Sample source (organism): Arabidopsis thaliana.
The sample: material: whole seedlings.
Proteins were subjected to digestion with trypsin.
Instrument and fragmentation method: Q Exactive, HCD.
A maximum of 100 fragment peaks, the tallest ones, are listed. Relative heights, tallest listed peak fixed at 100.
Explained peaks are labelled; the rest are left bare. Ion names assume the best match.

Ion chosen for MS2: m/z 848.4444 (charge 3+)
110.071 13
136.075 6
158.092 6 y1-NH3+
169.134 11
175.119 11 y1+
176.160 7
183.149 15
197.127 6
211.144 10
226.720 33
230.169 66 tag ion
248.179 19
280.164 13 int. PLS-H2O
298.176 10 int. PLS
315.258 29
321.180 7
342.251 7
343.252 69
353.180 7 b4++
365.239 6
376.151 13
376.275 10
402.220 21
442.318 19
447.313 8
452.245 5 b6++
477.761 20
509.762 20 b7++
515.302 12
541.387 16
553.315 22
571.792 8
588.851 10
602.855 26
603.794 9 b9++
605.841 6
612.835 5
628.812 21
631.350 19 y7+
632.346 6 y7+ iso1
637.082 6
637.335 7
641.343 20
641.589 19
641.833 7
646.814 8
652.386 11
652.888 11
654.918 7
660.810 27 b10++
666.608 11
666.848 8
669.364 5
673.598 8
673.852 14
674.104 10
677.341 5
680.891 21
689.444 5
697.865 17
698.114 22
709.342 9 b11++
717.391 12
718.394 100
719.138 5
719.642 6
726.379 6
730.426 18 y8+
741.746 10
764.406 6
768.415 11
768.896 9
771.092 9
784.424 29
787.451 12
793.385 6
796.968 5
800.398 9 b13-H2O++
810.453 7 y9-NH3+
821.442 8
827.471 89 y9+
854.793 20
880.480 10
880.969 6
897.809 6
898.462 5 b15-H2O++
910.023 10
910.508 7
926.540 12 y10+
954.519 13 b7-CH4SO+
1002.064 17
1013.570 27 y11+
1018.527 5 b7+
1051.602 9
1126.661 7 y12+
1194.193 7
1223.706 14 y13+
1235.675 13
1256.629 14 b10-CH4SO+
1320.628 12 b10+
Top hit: [TMT6plex]-RGM[Oxidation]DVVDMGNPLSVPVGGATLGR 99%
Mods: a TMT 6/10/11-plex tag on the N-terminus and oxidation on M3
Calculated monoisotopic mass: 2542.3199 Da
Error: -3.3 ppm
Cleavages seen: 12 of 22
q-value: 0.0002
Protein match: ATP synthase subunit beta, chloroplastic (atpB, P19366)
Measured neutral mass: 2542.311 Da